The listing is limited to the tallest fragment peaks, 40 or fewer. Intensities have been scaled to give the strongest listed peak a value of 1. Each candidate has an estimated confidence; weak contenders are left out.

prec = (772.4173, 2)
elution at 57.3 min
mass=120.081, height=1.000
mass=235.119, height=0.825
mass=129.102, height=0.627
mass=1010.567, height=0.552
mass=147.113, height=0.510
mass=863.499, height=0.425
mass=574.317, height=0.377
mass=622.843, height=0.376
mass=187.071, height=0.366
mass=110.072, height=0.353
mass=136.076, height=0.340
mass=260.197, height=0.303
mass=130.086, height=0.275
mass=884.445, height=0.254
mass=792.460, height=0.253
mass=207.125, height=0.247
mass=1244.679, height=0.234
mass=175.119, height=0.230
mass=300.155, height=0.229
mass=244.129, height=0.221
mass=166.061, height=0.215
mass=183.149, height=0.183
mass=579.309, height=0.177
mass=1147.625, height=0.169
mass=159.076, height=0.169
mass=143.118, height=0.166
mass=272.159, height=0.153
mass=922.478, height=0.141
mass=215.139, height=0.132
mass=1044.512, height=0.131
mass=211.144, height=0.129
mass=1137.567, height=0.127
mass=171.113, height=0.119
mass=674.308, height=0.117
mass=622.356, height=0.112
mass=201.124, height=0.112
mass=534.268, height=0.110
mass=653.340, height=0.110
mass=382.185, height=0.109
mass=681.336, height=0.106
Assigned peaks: y1 147.113; y2 260.197; y5 622.356; y7 792.460; y8 863.499; y9 1010.567; y10 1147.625; y10++ 574.317; y11 1244.679; y11++ 622.843; b2 187.071; b3 300.155; b5 534.268; b6 681.336; b9 922.478; b11 1137.567; y1-H2O 129.102; y1-NH3 130.086; a2 159.076; a3 272.159; a6 653.340; internal-GI-CO 143.118; internal-GI 171.113; internal-LP-CO 183.149; internal-PH-CO 207.125; internal-LP 211.144; internal-PH 235.119; internal-PHF 382.185; immonium H 110.072; immonium F 120.081
Putative IDs:
1. GELPHFAGINTFLK, 99%
Modified residues: none
Formula: C73H110N18O19
Theoretical neutral mass: 1542.8195 Da
Share of listed intensity explained: 82%
Protein match: Agmatinase (PTTT1_LOCUS35027, A0A8J9X984)
Protein's organism: Phaeodactylum tricornutum
Precursor neutral mass: 1542.820 Da

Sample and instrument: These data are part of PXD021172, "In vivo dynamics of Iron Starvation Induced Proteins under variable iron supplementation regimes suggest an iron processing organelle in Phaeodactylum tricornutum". The analysed material came from Phaeodactylum tricornutum. Conditions of this sample: material: cells. Proteolysis was carried out with trypsin. Spectra were acquired on Q Exactive Plus.